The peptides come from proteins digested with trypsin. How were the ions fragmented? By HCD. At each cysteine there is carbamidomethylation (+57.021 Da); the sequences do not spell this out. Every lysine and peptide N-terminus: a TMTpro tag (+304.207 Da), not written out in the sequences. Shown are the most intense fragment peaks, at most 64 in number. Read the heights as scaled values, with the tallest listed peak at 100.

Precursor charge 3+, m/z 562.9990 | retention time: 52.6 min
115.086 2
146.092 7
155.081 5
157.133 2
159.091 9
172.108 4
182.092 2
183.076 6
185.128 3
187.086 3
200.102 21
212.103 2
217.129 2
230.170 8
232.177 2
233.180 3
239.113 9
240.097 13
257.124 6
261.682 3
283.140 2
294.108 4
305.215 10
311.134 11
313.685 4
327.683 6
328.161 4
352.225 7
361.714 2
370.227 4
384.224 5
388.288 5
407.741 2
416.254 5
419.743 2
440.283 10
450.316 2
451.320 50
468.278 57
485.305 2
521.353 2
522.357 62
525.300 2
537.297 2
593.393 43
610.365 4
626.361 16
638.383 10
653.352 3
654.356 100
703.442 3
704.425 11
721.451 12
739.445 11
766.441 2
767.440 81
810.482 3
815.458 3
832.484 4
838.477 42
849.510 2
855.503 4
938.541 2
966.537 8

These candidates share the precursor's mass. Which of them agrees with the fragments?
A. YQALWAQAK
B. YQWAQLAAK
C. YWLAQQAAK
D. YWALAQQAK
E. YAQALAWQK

Choose C, YWLAQQAAK. Per candidate, the matched b and y ions number 7 for A, 6 for B, 12 for C, 8 for D and 3 for E.

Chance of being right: 99%
Interpreted peaks: {"b2": 654.356, "b3": 767.440, "y2": 522.357, "b1": 468.278, "y1": 451.320, "y3": 593.393, "b4": 838.477, "internal-AQ": 200.102, "a2": 626.361, "y4": 721.451, "a3": 739.445, "y4-NH3": 704.425, "tag ion": 305.215, "a1": 440.283, "Imm-W": 159.091, "b5": 966.537, "internal-QQ": 257.124, "y5-NH3": 832.484, "internal-AQQ": 328.161, "y8++": 610.365, "internal-AQ-CO": 172.108, "internal-LA": 185.128, "a4": 810.482, "y2++": 261.682, "y4-H2O": 703.442, "internal-LA-CO": 157.133, "y5": 849.510, "a5": 938.541}